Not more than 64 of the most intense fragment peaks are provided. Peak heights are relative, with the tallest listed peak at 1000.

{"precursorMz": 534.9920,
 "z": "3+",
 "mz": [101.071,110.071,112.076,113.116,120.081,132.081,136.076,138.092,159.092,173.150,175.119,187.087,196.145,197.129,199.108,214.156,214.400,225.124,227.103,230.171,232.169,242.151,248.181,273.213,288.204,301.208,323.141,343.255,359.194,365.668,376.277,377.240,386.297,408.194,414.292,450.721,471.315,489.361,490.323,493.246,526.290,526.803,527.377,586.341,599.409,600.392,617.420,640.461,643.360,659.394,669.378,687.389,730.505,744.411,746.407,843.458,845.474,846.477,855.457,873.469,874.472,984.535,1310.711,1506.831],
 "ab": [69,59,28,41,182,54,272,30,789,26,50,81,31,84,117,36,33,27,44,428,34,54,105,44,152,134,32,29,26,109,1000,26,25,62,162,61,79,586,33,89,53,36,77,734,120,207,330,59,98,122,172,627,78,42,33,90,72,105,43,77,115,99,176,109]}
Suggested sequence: [+229.1629]-ALGDTWLQIK[+229.1629], 99%
Molecular formula: C69[13C]8H125N15[15N]2O19 | Precursor error: -0.3 ppm | Explained intensity: 67% | Backbone bonds with an ion: 9 of 9
What each peak is: 376.277: y(1), 159.092: imm(W), 586.341: b(4), 687.389: b(5), 489.361: y(2), 230.171: intact tag, 617.420: y(3), 600.392: y(3)-17, 669.378: b(5)-18, 414.292: b(2), 301.208: b(1), 659.394: a(5), 599.409: y(3)-18, 471.315: b(3), 730.505: y(4), 873.469: b(6), 845.474: a(6), 101.071: imm(Q), 242.151: internal LQ, 273.213: a(1), 855.457: b(6)-18, 214.156: internal LQ-28, 386.297: a(2)

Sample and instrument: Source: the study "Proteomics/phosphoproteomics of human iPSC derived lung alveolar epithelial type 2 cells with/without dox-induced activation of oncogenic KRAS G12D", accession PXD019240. Material from Homo sapiens was analysed. Recorded for this sample: strain: iPSC line with NKX2-1 GFP and SFTPC tdTomato reporters; material: iPSC-derived alveolar epithelial type 2 cells; genotype: doxycycline-inducible KRAS G12D in AAVS1; extract: whole proteome; tmt mix: doxycycline vs vehicle. Protein cleavage by trypsin. What were the spectra measured on? Q Exactive HF-X. Note that fragments of known charge are reported as if singly charged.